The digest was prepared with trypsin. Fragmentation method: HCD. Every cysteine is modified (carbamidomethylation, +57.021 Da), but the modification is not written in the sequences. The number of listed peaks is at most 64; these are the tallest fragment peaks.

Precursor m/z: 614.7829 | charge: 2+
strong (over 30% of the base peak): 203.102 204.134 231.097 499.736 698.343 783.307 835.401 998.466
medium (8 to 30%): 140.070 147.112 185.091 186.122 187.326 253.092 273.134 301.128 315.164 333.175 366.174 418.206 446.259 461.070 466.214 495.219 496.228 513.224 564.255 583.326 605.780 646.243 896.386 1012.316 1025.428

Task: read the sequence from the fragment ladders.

Precursor record: m/z 614.7829 | charge 2+ | neutral mass 1227.551 Da.

The y ions, taken from the C-terminus, build up from water plus a proton (19.018):
y1 147.112: +128.094 = K
y2 204.134: +57.022 = G
y3 333.175: +129.041 = E
y4 446.259: +113.084 = L/I
y6 698.343: +252.084 = a gap that fits D + H (order open)
y7 835.401: +137.058 = H
y8 998.466: +163.065 = Y
From: last y ion; to: whole peptide (MH+); difference: 230.09 = a gap that fits E + T, or M + V (order open)

Take a proton (1.007) as the start and read the b series from the N-terminus:
b2 231.097: +230.090 = a gap that fits E + T, or M + V (order open)
b ion 646.243: +415.146 = a gap of unknown composition
b ion 783.307: +137.064 = H
b ion 896.386: +113.079 = L/I
b ion 1025.428: +129.042 = E
Delta mass, final b ion to full peptide (MH+ minus water): 185.12 = a gap that fits G + K (order open)

b 646.243 plus y 698.343 differs from the neutral mass plus two protons by 115.02 = D

Putting the steps together: <gap 230.090>YHDHLEGK. This is not a full sequence. L stands for leucine or isoleucine, which have the same mass.

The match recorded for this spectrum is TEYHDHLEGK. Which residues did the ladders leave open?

Gap 230.090 -> TE (230.090)
Whole peptide: calculated 1227.552 Da, measured 1227.551.

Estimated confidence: high
What each peak is: 204.134 y2 | 203.102 a2 | 231.097 b2 | 835.401 y7 | 998.466 y8 | 698.343 y6 | 499.736 y8++ | 783.307 b6 | 333.175 y3 | 315.164 y3-H2O | 605.780 precursor-H2O++ | 896.386 b7 | 1025.428 b8 | 147.112 y1 | 646.243 b5 | 418.206 y7++ | 446.259 y4 | 513.224 b8++ | 273.134 int(YH-CO) | 186.122 y2-H2O | 301.128 int(YH) | 253.092 int(HD) | 366.174 int(DHL) | 564.255 y9++ | 495.219 int(DHLE)